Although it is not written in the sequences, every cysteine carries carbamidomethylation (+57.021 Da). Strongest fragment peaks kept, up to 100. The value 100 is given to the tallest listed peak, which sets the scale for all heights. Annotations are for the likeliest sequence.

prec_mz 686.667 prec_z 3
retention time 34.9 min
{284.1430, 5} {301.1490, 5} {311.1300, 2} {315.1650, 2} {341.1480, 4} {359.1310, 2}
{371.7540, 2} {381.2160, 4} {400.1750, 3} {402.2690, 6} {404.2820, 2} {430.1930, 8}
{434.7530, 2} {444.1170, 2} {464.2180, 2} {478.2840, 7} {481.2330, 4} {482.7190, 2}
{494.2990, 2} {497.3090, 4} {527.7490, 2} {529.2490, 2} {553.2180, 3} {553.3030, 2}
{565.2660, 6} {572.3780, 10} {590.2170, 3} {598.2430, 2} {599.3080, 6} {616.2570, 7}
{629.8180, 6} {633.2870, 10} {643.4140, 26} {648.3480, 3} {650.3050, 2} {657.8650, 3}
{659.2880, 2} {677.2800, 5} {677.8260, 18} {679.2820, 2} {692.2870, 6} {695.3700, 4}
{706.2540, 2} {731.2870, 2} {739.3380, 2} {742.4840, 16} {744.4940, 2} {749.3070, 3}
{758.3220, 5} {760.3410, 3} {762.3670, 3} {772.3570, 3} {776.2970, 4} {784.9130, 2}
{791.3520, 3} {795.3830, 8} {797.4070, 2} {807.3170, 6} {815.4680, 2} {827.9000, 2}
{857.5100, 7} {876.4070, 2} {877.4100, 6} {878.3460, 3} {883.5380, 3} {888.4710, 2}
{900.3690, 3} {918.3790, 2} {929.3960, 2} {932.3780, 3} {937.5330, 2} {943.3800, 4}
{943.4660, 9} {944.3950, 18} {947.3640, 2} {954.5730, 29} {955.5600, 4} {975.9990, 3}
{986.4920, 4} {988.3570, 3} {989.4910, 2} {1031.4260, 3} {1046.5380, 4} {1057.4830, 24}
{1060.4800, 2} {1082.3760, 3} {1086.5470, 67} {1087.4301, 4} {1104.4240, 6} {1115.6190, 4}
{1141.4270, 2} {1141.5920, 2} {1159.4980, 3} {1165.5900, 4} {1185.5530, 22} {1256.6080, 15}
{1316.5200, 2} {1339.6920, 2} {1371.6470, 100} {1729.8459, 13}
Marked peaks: 402.2690 y4 | 572.3780 y6 | 643.4140 y7 | 742.4840 y8 | 857.5100 y9 | 954.5730 y10 | 1729.8459 y17 | 943.4660 y19^2+ | 758.3220 b8 | 944.3950 b10 | 1104.4240 b11 | 1316.5200 b13 | 937.5330 y10-NH3 | 311.1300 b4-H2O | 315.1650 internal ADK | 430.1930 internal ADKD
First choice: GDGVADKDDACPDVAGLAALK
Confidence in the match: very high
Other possibilities: none in contention
Bond coverage: 10 of 20 | Cleavage: one end was not made by the enzyme | Residues the ladder does not order: G1-D2, G3-V4, A5-D8, D9-A10, G16-L17, A18-K21

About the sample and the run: The sample material stems from Flavobacterium johnsoniae. Enzyme used for proteolysis: trypsin. The experiment used timsTOF Pro as its mass spectrometer.